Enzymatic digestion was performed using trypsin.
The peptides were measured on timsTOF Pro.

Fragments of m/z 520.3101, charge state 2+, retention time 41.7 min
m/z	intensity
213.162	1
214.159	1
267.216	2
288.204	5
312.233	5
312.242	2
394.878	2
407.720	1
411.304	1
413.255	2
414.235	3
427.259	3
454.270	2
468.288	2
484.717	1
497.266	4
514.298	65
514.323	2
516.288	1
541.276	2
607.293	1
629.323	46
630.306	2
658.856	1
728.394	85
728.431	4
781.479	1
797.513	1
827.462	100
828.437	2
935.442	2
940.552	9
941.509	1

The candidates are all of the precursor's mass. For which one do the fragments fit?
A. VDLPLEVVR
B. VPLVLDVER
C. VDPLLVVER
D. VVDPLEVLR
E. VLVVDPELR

E (VLVVDPELR).

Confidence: confident, 99%
Annotated peaks: {"213.162": "b2", "288.204": "y2", "312.233": "b3", "411.304": "b4", "414.235": "y7(2+)", "427.259": "int(LVVD)", "497.266": "y4-NH3", "514.298": "y4", "629.323": "y5", "728.394": "y6", "827.462": "y7", "940.552": "y8"}